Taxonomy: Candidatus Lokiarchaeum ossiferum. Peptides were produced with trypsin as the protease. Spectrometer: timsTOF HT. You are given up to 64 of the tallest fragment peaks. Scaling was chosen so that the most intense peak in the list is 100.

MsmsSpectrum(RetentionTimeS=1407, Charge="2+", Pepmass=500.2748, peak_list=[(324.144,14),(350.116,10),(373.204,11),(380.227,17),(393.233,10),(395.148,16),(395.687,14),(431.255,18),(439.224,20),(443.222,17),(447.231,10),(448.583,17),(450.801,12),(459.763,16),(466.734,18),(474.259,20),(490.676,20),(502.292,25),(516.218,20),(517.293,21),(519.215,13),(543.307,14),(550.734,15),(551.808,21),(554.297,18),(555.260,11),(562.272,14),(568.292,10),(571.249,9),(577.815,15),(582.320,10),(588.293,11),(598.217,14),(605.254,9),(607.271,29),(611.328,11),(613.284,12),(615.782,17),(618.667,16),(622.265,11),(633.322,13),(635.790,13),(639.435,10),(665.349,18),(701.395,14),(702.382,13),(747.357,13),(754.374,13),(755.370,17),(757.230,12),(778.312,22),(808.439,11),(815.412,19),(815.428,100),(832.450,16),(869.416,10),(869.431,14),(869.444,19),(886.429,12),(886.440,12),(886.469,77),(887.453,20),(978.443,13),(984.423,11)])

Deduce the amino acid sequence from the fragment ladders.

The precursor has m/z 500.2748 and charge 2+, which gives a neutral mass of 998.535 Da.

y series, C-terminal residue first, counted from water plus a proton (19.018):
y? 373.204: +354.186 = a gap of unknown composition
y? 474.259: +101.055 = T
y? 588.293: +114.034 = N
y? 701.395: +113.102 = L/I
y? 815.428: +114.033 = N
y? 886.469: +71.041 = A
Delta (MH+ - last y): 113.07 = L/I

Together the steps give LANLNT<354.186>, with each open stretch written as its mass. L is written for L/I.

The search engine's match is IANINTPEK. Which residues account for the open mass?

354.186 Da is PEK, whose residues add up to 354.190.
The whole peptide comes to 998.540 Da, against 998.535 measured.

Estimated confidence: confident
Identified fragments: y3 at 373.204, y4 at 474.259, y5 at 588.293, y6 at 701.395, y7 at 815.428, y8-NH3 at 869.431, y8 at 886.469